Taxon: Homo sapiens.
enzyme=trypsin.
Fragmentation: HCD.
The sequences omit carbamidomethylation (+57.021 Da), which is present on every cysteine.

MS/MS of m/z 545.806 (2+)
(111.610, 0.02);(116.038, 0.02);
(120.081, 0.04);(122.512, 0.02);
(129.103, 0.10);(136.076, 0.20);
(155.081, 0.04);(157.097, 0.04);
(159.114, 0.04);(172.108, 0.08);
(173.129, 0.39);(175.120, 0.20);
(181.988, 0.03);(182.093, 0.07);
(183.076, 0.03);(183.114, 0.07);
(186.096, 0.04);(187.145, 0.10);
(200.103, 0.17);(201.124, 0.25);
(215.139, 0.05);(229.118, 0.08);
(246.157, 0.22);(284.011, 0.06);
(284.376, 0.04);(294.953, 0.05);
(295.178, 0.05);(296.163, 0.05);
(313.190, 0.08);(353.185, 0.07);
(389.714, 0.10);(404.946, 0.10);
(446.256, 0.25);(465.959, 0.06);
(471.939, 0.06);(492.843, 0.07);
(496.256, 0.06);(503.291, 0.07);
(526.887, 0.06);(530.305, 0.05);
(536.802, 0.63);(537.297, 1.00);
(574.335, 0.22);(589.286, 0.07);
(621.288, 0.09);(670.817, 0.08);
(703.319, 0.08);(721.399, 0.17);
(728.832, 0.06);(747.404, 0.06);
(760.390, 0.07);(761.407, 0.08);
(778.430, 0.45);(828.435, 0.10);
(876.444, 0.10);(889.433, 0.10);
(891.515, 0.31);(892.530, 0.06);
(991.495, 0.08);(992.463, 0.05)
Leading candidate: QALGFAKEAR, firm, 99%
PTMs: none
Formula: C48H79N15O14
Calculated monoisotopic mass: 1089.5931 Da
Backbone bonds with an ion: 7 of 9
Source protein: Transmembrane protein 44 (TMEM44, Q2T9K0)
Residues: 322-331
Protein's organism: Homo sapiens
Precursor neutral mass: 1089.597 Da
Ions assigned:
(111.610, 0.02) <unknown>;(116.038, 0.02) <unknown>;
(120.081, 0.04) <Imm-F>;(122.512, 0.02) <unknown>;
(129.103, 0.10) <unknown>;(136.076, 0.20) <unknown>;
(155.081, 0.04) <unknown>;(157.097, 0.04) <unknown>;
(159.114, 0.04) <unknown>;(172.108, 0.08) <a2>;
(173.129, 0.39) <unknown>;(175.120, 0.20) <y1>;
(181.988, 0.03) <unknown>;(182.093, 0.07) <b2-H2O>;
(183.076, 0.03) <b2-NH3>;(183.114, 0.07) <unknown>;
(186.096, 0.04) <unknown>;(187.145, 0.10) <unknown>;
(200.103, 0.17) <b2>;(201.124, 0.25) <unknown>;
(215.139, 0.05) <unknown>;(229.118, 0.08) <unknown>;
(246.157, 0.22) <y2>;(284.011, 0.06) <unknown>;
(284.376, 0.04) <unknown>;(294.953, 0.05) <unknown>;
(295.178, 0.05) <b3-H2O>;(296.163, 0.05) <b3-NH3>;
(313.190, 0.08) <b3>;(353.185, 0.07) <b4-NH3>;
(389.714, 0.10) <y7^2>;(404.946, 0.10) <unknown>;
(446.256, 0.25) <y8^2>;(465.959, 0.06) <unknown>;
(471.939, 0.06) <unknown>;(492.843, 0.07) <unknown>;
(496.256, 0.06) <unknown>;(503.291, 0.07) <y4>;
(526.887, 0.06) <unknown>;(530.305, 0.05) <unknown>;
(536.802, 0.63) <prec-H2O^2>;(537.297, 1.00) <prec-NH3^2>;
(574.335, 0.22) <y5>;(589.286, 0.07) <unknown>;
(621.288, 0.09) <unknown>;(670.817, 0.08) <unknown>;
(703.319, 0.08) <unknown>;(721.399, 0.17) <y6>;
(728.832, 0.06) <unknown>;(747.404, 0.06) <unknown>;
(760.390, 0.07) <unknown>;(761.407, 0.08) <y7-NH3>;
(778.430, 0.45) <y7>;(828.435, 0.10) <b8-NH3>;
(876.444, 0.10) <unknown>;(889.433, 0.10) <unknown>;
(891.515, 0.31) <y8>;(892.530, 0.06) <unknown>;
(991.495, 0.08) <unknown>;(992.463, 0.05) <unknown>